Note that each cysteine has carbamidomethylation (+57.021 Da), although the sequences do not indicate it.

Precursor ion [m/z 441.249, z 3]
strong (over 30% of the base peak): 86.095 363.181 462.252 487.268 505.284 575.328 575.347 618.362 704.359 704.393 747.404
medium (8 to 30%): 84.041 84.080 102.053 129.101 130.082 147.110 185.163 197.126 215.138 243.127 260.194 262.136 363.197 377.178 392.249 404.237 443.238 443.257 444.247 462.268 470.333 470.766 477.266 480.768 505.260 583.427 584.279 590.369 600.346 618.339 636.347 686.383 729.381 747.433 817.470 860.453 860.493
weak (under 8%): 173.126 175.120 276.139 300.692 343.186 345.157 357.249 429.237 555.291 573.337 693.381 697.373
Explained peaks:
747.40,b7
462.25,y4
575.35,y5
363.18,y3
86.10,imm. L/I
505.28,b5
618.36,b6
704.39,y6
487.27,b5-H2O
262.14,y2
129.10,y1-H2O
147.11,y1
860.49,b8
686.38,y6-H2O
600.35,b6-H2O
215.14,TL internal
444.25,y4-H2O
84.08,imm. K-NH3
729.38,b7-H2O
590.37,a6
404.24,b4
817.47,y7
429.24,IVTD internal
What it could be:
#1 KFGATLEIVTDK | 99%
PTMs: none; Elemental formula: C60H100N14O19; Share of listed intensity explained: 63%; Backbone bonds with an ion: 8 of 11; From protein: Eukaryotic peptide chain release factor subunit 1 (ETF1, P62495); Species: Homo sapiens; Neutral mass: 1320.725 Da; Order not shown by the fragments: K1-A4

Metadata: The sample was obtained from Homo sapiens. Conditions of this sample: strain: 414C2 induced pluripotent stem cell line; material: cells. Proteolysis was carried out with trypsin. Analysis was carried out on TripleTOF 5600.